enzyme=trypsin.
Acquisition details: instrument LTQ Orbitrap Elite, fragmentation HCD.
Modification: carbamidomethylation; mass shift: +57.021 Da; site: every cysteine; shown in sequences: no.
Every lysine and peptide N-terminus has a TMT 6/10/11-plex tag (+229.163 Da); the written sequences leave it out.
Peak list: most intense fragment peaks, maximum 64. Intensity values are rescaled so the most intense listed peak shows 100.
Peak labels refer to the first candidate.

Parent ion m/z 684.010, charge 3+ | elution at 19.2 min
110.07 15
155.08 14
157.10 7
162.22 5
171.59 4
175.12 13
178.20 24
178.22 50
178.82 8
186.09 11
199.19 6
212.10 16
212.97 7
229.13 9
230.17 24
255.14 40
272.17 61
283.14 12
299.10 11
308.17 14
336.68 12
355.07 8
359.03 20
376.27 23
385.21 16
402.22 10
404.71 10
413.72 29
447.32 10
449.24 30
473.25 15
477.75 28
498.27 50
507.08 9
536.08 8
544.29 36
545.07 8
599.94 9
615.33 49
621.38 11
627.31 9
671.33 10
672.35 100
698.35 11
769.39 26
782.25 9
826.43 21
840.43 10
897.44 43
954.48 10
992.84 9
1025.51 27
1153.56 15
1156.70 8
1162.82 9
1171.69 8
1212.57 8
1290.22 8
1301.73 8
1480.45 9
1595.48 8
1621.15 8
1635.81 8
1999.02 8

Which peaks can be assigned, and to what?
{"175.12": "y1", "272.17": "y2", "498.27": "y4", "627.31": "y5", "698.35": "y6", "840.43": "y8", "897.44": "y9", "402.22": "b2", "473.25": "b3", "544.29": "b4", "615.33": "b5", "672.35": "b6", "826.43": "b8", "954.48": "b10", "1025.51": "b11", "1153.56": "b13", "255.14": "y2-NH3", "155.08": "internal GP", "186.09": "internal GAG", "212.10": "internal GPG", "283.14": "internal AGPG", "230.17": "whole tag"}

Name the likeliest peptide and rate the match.
GDAAAGPGAGAGAGAAAEPEPR
Posterior probability: 0.99
Runners-up: nothing close

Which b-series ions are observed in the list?
b2, b3, b4, b5, b6, b8, b10, b11 and b13.

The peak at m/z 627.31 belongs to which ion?
m/z 627.31 is due to y5, that is, the last 5 residues (EPEPR), charge 1+.

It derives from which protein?
Nucleoredoxin (Nxn, P97346), residues 62 to 83.